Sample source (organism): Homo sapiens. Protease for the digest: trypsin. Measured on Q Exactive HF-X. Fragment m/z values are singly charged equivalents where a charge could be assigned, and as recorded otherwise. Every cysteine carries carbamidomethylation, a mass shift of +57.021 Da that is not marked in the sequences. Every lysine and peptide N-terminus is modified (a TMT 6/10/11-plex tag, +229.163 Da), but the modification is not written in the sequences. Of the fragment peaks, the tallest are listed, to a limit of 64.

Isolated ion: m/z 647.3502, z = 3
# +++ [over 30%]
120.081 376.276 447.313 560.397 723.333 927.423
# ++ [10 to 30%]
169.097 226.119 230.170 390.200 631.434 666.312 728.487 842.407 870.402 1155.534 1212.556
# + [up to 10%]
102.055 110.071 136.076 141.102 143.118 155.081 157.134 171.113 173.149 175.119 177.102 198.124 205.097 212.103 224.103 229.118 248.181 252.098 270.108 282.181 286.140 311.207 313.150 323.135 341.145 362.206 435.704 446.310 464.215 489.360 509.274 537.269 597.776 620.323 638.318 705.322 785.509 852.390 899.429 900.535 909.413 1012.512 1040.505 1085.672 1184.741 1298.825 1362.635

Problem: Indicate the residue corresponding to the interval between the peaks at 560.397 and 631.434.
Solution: The interval measures 71.037 and matches alanine (A), residue mass 71.037.

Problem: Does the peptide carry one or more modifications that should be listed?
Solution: No, none to report.

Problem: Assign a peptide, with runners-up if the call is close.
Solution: CFEGFGIDGPAIAK
Match confidence: 99%

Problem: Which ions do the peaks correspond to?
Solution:
102.055	Imm-E
120.081	Imm-F
141.102	internal PA-CO
143.118	internal GI-CO
155.081	internal GP
169.097	internal PA
171.113	internal GI
177.102	internal GF-CO
205.097	internal GF
226.119	internal GPA
229.118	internal ID
230.170	whole tag
270.108	internal DGP
282.181	internal PAI
286.140	internal GID
341.145	internal DGPA
362.206	a1
376.276	y1
390.200	b1
447.313	y2
509.274	a2
537.269	b2
560.397	y3
631.434	y4
638.318	a3
666.312	b3
705.322	b4-H2O
723.333	b4
728.487	y5
785.509	y6
842.407	a5
852.390	b5-H2O
870.402	b5
899.429	a6
900.535	y7
909.413	b6-H2O
927.423	b6
1012.512	a7
1040.505	b7
1155.534	b8
1212.556	b9
1362.635	b11-H2O

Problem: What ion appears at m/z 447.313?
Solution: The signal at m/z 447.313 is annotated y2: the last 2 residues (AK), charge 1+.